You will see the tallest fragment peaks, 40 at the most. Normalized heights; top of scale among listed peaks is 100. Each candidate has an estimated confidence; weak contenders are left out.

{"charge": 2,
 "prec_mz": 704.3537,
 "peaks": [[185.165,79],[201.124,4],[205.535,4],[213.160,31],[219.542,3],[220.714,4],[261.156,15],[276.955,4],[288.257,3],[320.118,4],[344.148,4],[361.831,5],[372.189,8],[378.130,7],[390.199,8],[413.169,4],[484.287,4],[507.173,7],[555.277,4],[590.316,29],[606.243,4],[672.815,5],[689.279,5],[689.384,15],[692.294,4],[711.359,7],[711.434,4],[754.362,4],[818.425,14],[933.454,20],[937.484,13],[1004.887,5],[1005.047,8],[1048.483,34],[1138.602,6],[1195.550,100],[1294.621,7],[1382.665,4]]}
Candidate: IVFDDEVSIENK
Match probability: 99%
Elemental formula: C62H98N14O23 | Precursor mass error: -0.1 ppm | Matched intensity: 78% | Cleavages seen: 9 of 11 | Species: Saccharomyces cerevisiae | Neutral mass: 1406.693 Da | Stretches of unproven order: S8-I9, N11-K12
Peak assignments: 185.165 a2, 201.124 int SI, 213.160 b2, 261.156 y2, 344.148 int DEV, 372.189 y3-H2O, 378.130 int FDD, 390.199 y3, 507.173 int FDDE, 590.316 y5, 689.384 y6, 818.425 y7, 933.454 y8, 1048.483 y9, 1195.550 y10, 1294.621 y11

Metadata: The analysed material came from Saccharomyces cerevisiae. Experimental condition: material: affinity pull-down eluate. Digested with trypsin. The spectra were recorded on Orbitrap Fusion Lumos. Multiply charged fragments may be listed at their singly charged m/z, since the data were charge-deconvoluted.